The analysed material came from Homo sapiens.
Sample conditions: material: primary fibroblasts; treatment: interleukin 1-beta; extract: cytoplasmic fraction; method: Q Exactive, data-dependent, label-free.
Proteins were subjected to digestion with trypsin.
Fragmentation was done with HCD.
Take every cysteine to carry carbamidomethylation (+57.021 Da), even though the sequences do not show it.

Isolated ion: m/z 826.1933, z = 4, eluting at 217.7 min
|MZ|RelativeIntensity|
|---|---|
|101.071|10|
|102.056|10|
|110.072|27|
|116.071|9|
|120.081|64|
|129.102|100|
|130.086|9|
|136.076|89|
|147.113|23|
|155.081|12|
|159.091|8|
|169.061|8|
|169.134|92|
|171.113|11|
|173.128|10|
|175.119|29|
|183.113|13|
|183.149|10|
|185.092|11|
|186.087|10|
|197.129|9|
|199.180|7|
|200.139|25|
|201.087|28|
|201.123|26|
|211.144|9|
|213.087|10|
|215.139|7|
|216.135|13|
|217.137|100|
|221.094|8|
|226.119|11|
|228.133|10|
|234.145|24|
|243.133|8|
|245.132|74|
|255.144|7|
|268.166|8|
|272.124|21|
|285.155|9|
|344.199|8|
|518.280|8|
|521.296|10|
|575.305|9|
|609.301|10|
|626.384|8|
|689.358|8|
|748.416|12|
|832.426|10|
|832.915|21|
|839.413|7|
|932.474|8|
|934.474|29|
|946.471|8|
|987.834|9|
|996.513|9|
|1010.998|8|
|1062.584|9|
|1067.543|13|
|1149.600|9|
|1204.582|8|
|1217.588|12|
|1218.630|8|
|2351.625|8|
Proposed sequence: IMVANIEEVLQRGEALSALDSKAN(+0.98)NLSSLSK (confidence 85%)
Mods: deamidation on N24; Error: +6.2 ppm; Explained intensity: 38%; Measured neutral mass: 3300.744 Da
Fragment assignments: immonium Q = 101.071, immonium E = 102.056, y1-H2O = 129.102, y1-NH3 = 130.086, y1 = 147.113, y2-H2O = 216.135, a2 = 217.137, y2 = 234.145, b2 = 245.132, internal VAN = 285.155, b3 = 344.199, y5 = 521.296, y11^2 = 575.305, y13^2 = 689.358, y7 = 748.416, y9 = 934.474, y10 = 1062.584, y11 = 1149.600